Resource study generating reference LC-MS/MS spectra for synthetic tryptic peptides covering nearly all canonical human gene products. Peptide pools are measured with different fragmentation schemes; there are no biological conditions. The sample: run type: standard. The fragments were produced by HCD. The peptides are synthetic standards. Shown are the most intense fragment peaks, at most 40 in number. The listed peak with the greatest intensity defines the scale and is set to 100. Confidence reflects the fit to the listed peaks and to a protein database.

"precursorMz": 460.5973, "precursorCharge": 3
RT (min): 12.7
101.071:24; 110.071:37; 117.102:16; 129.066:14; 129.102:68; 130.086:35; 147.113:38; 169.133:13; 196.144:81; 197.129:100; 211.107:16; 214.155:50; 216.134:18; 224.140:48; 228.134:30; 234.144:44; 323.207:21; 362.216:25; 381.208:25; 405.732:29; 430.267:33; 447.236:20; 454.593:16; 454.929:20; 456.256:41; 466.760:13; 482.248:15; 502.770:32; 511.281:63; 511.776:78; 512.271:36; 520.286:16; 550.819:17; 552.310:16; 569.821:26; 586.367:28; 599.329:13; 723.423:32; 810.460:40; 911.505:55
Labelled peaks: 101.071 -> a1, 110.071 -> immonium H, 129.102 -> y1-H2O, 130.086 -> y1-NH3, 147.113 -> y1, 169.133 -> PV-CO internal, 197.129 -> PV internal, 214.155 -> a2, 216.134 -> y2-H2O, 224.140 -> b2-H2O, 228.134 -> VQ internal, 234.144 -> y2, 323.207 -> b3-H2O, 362.216 -> y6^2, 405.732 -> y7^2, 430.267 -> y4, 454.593 -> precursor-H2O^3, 454.929 -> precursor-H2O^3 iso1, 456.256 -> y8^2, 466.760 -> b8-H2O^2, 482.248 -> TSHR internal, 511.281 -> y9-H2O^2, 511.776 -> y9-NH3^2, 520.286 -> y9^2, 552.310 -> b5-H2O, 569.821 -> y10^2, 586.367 -> y5, 723.423 -> y6, 810.460 -> y7, 911.505 -> y8
Call: QLVQTSHRPVSK
Match confidence: secure, 99%
Chemical formula: C59H102N20O18
Precursor mass error: +1.4 ppm
Share of listed intensity explained: 80%
Bonds covered: 9 of 11
Order taken from the database: Q1-L2, P9-V10